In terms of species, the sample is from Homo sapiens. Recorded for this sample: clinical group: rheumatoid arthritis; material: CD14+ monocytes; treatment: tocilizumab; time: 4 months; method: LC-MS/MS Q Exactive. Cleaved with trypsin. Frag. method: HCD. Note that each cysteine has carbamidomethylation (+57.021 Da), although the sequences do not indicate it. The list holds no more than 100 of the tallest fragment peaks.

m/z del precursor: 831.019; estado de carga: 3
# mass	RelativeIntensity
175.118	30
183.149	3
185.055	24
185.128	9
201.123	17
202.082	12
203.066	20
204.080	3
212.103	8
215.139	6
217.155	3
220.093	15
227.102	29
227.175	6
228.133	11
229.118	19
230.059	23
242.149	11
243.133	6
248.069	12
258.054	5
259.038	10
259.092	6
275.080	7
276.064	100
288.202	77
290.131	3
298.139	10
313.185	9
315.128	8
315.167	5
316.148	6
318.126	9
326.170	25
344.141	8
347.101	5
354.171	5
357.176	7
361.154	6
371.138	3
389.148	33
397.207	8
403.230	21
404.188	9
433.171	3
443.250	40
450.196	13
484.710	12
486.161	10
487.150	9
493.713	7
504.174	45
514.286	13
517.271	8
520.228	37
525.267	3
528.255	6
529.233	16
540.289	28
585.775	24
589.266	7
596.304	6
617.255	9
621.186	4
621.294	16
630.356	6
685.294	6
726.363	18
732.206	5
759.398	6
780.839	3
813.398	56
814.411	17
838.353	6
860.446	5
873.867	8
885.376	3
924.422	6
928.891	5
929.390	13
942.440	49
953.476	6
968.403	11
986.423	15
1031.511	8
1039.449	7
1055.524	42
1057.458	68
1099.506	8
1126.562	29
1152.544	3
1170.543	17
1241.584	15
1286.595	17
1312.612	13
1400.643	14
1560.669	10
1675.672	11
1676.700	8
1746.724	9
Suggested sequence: CDLDLQADCNCALESWHDIR (prob. 99%)
PTMs: only the fixed ones
Chemical formula: C101H155N31O37S3
Calculated mass: 2490.0362 Da
Bonds covered: 18 of 19
Protein's organism: Homo sapiens
Neutral mass: 2490.035 Da
Fragment ions:
175.12: y1
185.13: int AL
201.12: int DL-CO
215.14: int LE-CO
229.12: int DL
242.15: int LQ
243.13: int LE
248.07: a2
258.05: b2-H2O
275.08: int CN
276.06: b2
288.20: y2
313.19: int LQA
315.13: int QAD
344.14: int DLD
347.10: int ADC
357.18: int DLQ
361.15: a3
371.14: b3-H2O
389.15: b3
403.23: y3
486.16: b4-H2O
504.17: b4
540.29: y4
589.27: a5
617.26: b5
726.36: y5
780.84: y12 2+
813.40: y6
838.35: y13 2+
873.87: y14 2+
924.42: y7-H2O
928.89: y15-H2O 2+
929.39: y15-NH3 2+
942.44: y7
1055.52: y8
1099.51: y18-H2O 2+
1126.56: y9
1286.60: y10
1400.64: y11
1560.67: y12
1675.67: y13
1746.72: y14